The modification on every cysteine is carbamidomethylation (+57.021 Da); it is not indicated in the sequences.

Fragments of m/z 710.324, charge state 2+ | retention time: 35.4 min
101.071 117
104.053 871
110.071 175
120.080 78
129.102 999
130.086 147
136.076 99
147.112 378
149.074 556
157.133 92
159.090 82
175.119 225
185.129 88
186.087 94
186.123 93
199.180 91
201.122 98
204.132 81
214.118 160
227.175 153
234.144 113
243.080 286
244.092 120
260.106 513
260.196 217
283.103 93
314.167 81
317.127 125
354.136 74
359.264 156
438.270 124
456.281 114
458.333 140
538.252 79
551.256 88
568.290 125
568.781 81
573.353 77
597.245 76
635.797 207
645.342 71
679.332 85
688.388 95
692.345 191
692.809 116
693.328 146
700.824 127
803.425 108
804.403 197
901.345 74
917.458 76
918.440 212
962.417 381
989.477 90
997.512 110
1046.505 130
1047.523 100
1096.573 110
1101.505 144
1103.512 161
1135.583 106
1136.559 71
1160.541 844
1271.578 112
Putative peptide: MQGGGADDDDVVIK
Probability correct: 0.99
Other possibilities: none
Mods: none
Monoisotopic mass: 1418.6348 Da
Explained intensity: 53%
Bond coverage: 10 of 13
Protein: EF-hand domain-containing protein (100115182, K7IPE2)
Protein positions: 138-151
Precursor neutral mass: 1418.633 Da
Order not fixed by the main ion series: M1-Q2
Labelled peaks: y_1-H2O = 129.102, M immonium = 104.053, y_12 = 1160.541, b_2 = 260.106, y_1 = 147.112, b_2-NH3 = 243.080, y_2 = 260.196, y_8 = 918.440, y_13-H2O 2+ = 635.797, y_11 = 1103.512, y_3 = 359.264, y_1-NH3 = 130.086, y_4 = 458.333, y_10 = 1046.505, b_3 = 317.127, internal GAD = 244.092, Q immonium = 101.071, y_13-NH3 = 1271.578, y_6 = 688.388, internal QG = 186.087, y_9 = 989.477

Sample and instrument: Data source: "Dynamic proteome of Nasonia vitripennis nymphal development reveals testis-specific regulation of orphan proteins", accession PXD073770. Sample: Nasonia vitripennis. Proteins were proteolysed with trypsin. Which instrument? Q Exactive HF.